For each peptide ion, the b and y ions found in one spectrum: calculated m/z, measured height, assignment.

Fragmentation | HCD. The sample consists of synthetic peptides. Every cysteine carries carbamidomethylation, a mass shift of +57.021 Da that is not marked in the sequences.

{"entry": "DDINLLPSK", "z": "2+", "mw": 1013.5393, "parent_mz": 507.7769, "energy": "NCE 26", "data": [[147.113, 6.0, "y1"], [231.061, 23.0, "b2"], [234.145, 7.0, "y2"], [331.198, 100.0, "y3"], [344.145, 11.0, "b3"], [392.750, 10.0, "y7(2+)"], [444.282, 34.0, "y4"], [458.188, 12.0, "b4"], [557.366, 25.0, "y5"], [571.272, 19.0, "b5"], [671.409, 70.0, "y6"], [684.356, 4.0, "b6"], [784.493, 22.0, "y7"]]}

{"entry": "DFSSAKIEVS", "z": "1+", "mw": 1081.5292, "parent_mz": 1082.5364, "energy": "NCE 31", "data": [[263.103, 28.0, "b2"], [350.135, 19.0, "b3"], [437.167, 6.0, "b4"], [508.204, 40.0, "b5"], [575.340, 23.0, "y5"], [636.299, 23.0, "b6"], [749.383, 100.0, "b7"], [878.425, 69.0, "b8"], [977.494, 33.0, "b9"]]}

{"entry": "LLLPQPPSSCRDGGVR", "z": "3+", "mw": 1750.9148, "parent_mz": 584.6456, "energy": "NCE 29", "data": [[175.119, 2.0, "y1"], [227.175, 27.0, "b2"], [340.259, 3.0, "b3"], [388.230, 5.0, "y4"], [545.757, 4.0, "y10(2+)"], [594.283, 73.0, "y11(2+)"], [658.312, 6.0, "y12(2+)"], [706.839, 100.0, "y13(2+)"], [763.381, 18.0, "y14(2+)"], [819.923, 3.0, "y15(2+)"]]}

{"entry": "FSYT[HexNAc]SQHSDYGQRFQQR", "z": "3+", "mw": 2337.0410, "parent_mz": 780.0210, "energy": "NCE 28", "data": [[175.119, 15.0, "y1"], [235.108, 11.0, "b2"], [398.171, 3.0, "b3"], [541.778, 100.0, "y8(2+)"], [578.305, 4.0, "y4"], [599.292, 4.0, "y9(2+)"], [642.808, 19.0, "y10(2+)"], [711.337, 64.0, "y11(2+)"], [775.366, 20.0, "y12(2+)"], [818.882, 78.0, "y13(2+)"], [970.946, 12.0, "y14(2+)"], [1052.478, 4.0, "y15(2+)"], [1054.448, 35.0, "b7"], [1082.549, 55.0, "y8"]]}

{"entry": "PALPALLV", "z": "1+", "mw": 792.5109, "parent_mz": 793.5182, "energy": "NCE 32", "data": [[169.097, 42.0, "b2"], [231.170, 5.0, "y2"], [282.181, 100.0, "b3"], [344.254, 5.0, "y3"], [379.234, 9.0, "b4"], [450.271, 37.0, "b5"], [512.344, 42.0, "y5"], [563.355, 33.0, "b6"], [625.428, 9.0, "y6"], [676.439, 10.0, "b7"]]}

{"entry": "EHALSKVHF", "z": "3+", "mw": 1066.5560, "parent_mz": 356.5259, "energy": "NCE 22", "data": [[166.086, 100.0, "y1"], [265.658, 5.6, "y4(2+)"], [267.109, 31.5, "b2"], [303.145, 20.2, "y2"], [309.174, 20.2, "y5(2+)"], [338.146, 21.4, "b3"], [365.716, 30.3, "y6(2+)"], [383.216, 2.2, "b7(2+)"], [401.235, 70.8, "y7(2+)"], [402.214, 36.0, "y3"], [451.230, 9.0, "b4"], [451.746, 57.3, "b8(2+)"], [469.764, 43.8, "y8(2+)"], [530.309, 12.4, "y4"], [538.262, 3.4, "b5"], [617.341, 20.2, "y5"], [730.425, 2.2, "y6"]]}